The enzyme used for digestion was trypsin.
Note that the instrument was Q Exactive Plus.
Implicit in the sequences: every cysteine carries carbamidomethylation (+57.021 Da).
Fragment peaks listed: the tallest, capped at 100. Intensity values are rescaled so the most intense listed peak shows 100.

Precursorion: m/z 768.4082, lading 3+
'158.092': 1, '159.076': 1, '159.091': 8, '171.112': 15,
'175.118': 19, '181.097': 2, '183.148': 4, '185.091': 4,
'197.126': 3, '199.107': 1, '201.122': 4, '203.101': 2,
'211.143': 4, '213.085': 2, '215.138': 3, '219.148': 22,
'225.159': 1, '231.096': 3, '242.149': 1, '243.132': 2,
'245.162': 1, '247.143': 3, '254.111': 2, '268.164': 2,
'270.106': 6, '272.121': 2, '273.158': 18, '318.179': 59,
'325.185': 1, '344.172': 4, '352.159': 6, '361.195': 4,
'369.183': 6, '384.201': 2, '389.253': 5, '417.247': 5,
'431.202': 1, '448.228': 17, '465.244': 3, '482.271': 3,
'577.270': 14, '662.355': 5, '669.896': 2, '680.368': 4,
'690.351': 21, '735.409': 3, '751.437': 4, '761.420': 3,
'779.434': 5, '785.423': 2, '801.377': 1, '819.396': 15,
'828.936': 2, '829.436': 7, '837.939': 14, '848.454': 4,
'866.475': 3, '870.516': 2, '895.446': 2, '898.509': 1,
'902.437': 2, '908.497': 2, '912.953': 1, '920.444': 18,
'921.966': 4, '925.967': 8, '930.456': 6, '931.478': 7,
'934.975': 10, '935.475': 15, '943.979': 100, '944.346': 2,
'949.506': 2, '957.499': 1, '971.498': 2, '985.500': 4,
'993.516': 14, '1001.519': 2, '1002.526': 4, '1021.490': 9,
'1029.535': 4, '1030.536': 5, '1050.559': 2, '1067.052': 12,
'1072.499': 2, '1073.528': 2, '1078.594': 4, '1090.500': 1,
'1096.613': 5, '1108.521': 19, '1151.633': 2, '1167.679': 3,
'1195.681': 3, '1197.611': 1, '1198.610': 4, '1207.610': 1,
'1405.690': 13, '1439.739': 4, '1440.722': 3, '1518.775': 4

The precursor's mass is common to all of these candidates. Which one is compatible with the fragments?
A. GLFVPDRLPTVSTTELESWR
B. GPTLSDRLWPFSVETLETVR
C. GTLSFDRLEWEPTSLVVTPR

Answer: A, GLFVPDRLPTVSTTELESWR. In terms of matched b and y ions, the counts are 23 for A, 1 for B and 2 for C.

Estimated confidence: confident, 99%
Ions assigned: 158.092 (y_1-NH3), 159.091 (immonium W), 171.112 (b_2), 175.118 (y_1), 181.097 (int PT-H2O), 183.148 (int LP-CO), 185.091 (int PD-CO), 197.126 (int VP), 199.107 (int PT), 201.122 (int TV), 203.101 (int TT), 211.143 (int LP), 213.085 (int PD), 215.138 (int EL-CO), 219.148 (int FV-CO), 231.096 (int TE), 243.132 (int EL), 247.143 (int FV), 318.179 (b_3), 344.172 (y_2-NH3), 361.195 (y_2), 369.183 (int PDR), 389.253 (a_4), 417.247 (b_4), 431.202 (y_3-NH3), 448.228 (y_3), 482.271 (int PDRL), 577.270 (y_4), 680.368 (int PDRLPT), 690.351 (y_5), 785.423 (b_7), 801.377 (y_6-H2O), 819.396 (y_6), 828.936 (y_14-H2O^2), 837.939 (y_14^2), 870.516 (a_8), 895.446 (y_15^2), 898.509 (b_8), 902.437 (y_7-H2O), 920.444 (y_7), 934.975 (y_16-H2O^2), 935.475 (y_16-NH3^2), 943.979 (y_16^2), 993.516 (y_17^2), 1021.490 (y_8), 1067.052 (y_18^2), 1078.594 (b_10-H2O), 1096.613 (b_10), 1108.521 (y_9), 1167.679 (a_11), 1195.681 (b_11), 1405.690 (y_12), 1518.775 (y_13)